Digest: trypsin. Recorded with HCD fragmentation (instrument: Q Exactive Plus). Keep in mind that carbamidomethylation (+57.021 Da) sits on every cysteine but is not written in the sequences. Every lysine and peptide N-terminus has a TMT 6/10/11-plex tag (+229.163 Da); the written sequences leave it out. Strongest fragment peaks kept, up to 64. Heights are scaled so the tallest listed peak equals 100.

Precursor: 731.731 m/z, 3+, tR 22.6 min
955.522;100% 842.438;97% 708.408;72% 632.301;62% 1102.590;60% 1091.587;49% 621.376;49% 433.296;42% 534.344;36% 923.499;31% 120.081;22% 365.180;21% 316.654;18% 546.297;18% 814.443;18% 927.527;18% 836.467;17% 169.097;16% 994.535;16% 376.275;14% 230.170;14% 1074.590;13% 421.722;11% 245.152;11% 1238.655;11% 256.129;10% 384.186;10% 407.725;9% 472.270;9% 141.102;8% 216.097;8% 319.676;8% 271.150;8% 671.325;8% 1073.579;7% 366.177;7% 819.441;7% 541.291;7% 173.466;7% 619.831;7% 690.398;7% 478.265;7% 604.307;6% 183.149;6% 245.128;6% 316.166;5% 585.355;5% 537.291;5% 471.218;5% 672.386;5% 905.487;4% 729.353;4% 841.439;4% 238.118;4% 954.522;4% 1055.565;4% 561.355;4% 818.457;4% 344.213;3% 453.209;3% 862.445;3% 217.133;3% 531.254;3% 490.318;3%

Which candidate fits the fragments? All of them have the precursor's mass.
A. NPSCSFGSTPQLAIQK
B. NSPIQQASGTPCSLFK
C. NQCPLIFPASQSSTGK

Choose C, NQCPLIFPASQSSTGK.

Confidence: 99%
Fragment matches: imm F at 120.081, internal-PA-CO at 141.102, internal-PA at 169.097, internal-SQ at 216.097, internal-FP-CO at 217.133, intact tag at 230.170, internal-PAS-H2O at 238.118, internal-FP at 245.128, internal-PAS at 256.129, internal-FPA at 316.166, b1 at 344.213, y1 at 376.275, internal-PASQ at 384.186, y2 at 433.296, internal-PASQS at 471.218, b2 at 472.270, y3 at 534.344, y9-H2O^2 at 537.291, y9^2 at 546.297, a3 at 604.307, y10^2 at 619.831, y4 at 621.376, b3 at 632.301, y5-H2O at 690.398, y5 at 708.408, b4 at 729.353, a5 at 814.443, y6-H2O at 818.457, y6-NH3 at 819.441, y6 at 836.467, b5 at 842.438, y7-H2O at 905.487, y7 at 923.499, a6 at 927.527, b6 at 955.522, y8 at 994.535, y9-H2O at 1073.579, a7 at 1074.590, y9 at 1091.587, b7 at 1102.590, y10 at 1238.655